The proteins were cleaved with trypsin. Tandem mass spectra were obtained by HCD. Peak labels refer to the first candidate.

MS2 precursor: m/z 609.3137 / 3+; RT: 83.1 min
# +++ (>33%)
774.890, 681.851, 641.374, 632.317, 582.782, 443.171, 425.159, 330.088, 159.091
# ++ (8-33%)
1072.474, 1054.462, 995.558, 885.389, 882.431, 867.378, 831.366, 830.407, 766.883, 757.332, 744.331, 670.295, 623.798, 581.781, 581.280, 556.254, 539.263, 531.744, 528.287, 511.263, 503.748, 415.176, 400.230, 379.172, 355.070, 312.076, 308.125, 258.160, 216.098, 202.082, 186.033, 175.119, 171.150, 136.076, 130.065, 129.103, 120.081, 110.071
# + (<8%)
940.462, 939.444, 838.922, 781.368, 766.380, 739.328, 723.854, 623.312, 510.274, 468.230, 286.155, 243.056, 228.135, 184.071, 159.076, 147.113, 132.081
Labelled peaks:
  110.071 Imm-H
  136.076 Imm-Y
  175.119 y1
  286.155 y2-NH3
  308.125 a2
  400.230 y3
  511.263 y4-NH3
  528.287 y4
  641.374 y5
  744.331 b6
  831.366 b7
  995.558 y9
  1054.462 b10-H2O
  1072.474 b10
Peptide: (cam)-DYASHLSPGSIIQPQR
Estimated confidence: 20%
Could also be: DYASH(cam)LSPGSIIQPQR (prob. 10%); other (prob. 70%)